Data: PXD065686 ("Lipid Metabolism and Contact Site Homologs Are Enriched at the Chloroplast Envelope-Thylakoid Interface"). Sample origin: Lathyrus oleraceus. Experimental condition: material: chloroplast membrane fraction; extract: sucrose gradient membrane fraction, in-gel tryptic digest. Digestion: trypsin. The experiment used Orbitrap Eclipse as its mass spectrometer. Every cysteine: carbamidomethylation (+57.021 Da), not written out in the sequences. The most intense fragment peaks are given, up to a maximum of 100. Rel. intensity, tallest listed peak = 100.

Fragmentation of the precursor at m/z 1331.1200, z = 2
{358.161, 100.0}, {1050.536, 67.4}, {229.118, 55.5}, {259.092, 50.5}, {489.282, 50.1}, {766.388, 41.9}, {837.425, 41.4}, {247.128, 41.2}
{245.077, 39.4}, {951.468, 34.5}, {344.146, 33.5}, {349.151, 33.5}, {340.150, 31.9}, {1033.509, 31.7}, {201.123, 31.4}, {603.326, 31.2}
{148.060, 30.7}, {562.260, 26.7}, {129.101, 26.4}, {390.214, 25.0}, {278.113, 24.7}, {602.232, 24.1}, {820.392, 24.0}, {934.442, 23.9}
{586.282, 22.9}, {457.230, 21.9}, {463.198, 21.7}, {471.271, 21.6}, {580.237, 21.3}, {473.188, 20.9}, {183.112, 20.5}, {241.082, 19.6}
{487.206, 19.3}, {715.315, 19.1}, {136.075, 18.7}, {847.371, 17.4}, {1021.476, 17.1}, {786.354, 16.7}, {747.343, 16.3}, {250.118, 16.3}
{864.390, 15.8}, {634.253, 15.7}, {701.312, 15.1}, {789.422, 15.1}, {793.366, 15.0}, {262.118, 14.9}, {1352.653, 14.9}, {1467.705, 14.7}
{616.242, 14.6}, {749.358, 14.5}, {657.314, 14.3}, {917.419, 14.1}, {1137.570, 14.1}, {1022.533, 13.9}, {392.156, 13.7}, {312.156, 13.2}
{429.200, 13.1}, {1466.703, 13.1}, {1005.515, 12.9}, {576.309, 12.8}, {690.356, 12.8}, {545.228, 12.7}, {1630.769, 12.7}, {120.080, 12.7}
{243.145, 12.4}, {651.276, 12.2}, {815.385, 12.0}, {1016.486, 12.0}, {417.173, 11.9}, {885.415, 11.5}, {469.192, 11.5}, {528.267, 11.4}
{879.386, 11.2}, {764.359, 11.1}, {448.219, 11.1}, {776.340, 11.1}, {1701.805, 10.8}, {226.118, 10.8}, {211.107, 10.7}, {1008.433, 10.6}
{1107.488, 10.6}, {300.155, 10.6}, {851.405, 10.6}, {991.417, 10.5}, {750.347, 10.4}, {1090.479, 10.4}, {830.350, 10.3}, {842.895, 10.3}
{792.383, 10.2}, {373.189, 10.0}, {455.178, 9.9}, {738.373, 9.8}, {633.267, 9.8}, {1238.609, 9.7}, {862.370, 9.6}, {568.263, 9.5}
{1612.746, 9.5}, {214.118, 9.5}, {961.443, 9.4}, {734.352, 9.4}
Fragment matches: y1 at 148.060; y2 at 247.128; y8 at 961.443; b2 at 262.118; b3 at 390.214; b4 at 489.282; b5 at 603.326; b6 at 766.388; b7 at 837.425; b8 at 951.468; b9 at 1050.536; b10 at 1137.570; b11 at 1238.609; b12 at 1352.653; b13 at 1466.703; b14^2 at 815.385; y2-18 at 229.118; y3-18 at 358.161; y4-18 at 487.206; y6-18 at 715.315; b3-17 at 373.189; b4-18 at 471.271; b6-17 at 749.358; b7-17 at 820.392; b8-17 at 934.442; b9-17 at 1033.509; b14-17 at 1612.746; int(VN) at 214.118; int(EE-18) at 241.082; int(NK) at 243.145; int(DE) at 245.077; int(NY-28) at 250.118; int(EE) at 259.092; int(NY) at 278.113; int(ALD) at 300.155; int(DEV) at 344.146; int(NYA) at 349.151; int(NNY) at 392.156; int(STNN) at 417.173; int(ALDE) at 429.200; int(VNYA) at 448.219; int(LDEV) at 457.230; int(DEVE) at 473.188; Imm-F at 120.080; Imm-Y at 136.075; b13+i at 1467.705
Possible identities:
1. FNKVNYANVSTNNYALDEVEEVE | 0.99
PTMs: none
Calculated monoisotopic mass: 2660.2242 Da
Precursor error: +0.5 ppm
From protein: Uncharacterized protein (KIW84_061780, A0A9D4W584)
Taxon: Pisum sativum
Order not shown by the fragments: F1-N2, L16-E21